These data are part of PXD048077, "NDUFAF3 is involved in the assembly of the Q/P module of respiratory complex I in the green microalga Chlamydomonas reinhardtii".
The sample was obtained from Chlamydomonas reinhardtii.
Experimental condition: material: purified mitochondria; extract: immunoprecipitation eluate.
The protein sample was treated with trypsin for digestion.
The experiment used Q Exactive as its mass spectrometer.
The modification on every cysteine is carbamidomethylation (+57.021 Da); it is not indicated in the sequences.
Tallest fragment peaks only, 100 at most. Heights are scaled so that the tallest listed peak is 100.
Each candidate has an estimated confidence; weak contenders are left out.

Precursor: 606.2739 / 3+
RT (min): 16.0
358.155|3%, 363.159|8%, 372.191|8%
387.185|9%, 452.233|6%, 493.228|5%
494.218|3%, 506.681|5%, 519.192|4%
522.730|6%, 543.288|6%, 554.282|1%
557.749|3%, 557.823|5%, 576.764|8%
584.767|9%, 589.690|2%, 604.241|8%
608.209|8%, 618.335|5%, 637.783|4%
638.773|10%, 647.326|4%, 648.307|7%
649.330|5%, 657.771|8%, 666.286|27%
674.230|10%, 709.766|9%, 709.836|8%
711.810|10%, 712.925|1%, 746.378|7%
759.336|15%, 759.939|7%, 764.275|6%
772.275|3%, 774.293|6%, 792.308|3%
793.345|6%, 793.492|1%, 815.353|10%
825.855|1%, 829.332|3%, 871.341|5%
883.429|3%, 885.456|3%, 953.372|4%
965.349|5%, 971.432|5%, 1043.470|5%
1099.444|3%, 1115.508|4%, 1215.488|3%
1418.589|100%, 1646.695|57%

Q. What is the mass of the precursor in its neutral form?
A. 1815.800 Da, found by subtracting 1.00728 from the m/z and multiplying the difference by 3.

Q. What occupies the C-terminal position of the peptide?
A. Arginine (R)

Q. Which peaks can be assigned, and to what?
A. 746.378 is y7 | 883.429 is y8 | 1043.470 is y9 | 557.749 is y10^2 | 637.783 is y11^2 | 666.286 is y12^2 | 1418.589 is y13 | 759.336 is y14^2 | 1646.695 is y15 | 543.288 is b6 | 657.771 is b13^2 | 815.353 is y15-NH3^2

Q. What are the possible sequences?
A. GLEVSGCACHVGSAEQR
Confidence in the match: near certain, 99%
Alternatives: none in contention

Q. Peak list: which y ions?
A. y7, y8, y9, y10, y11, y12, y13, y14 and y15.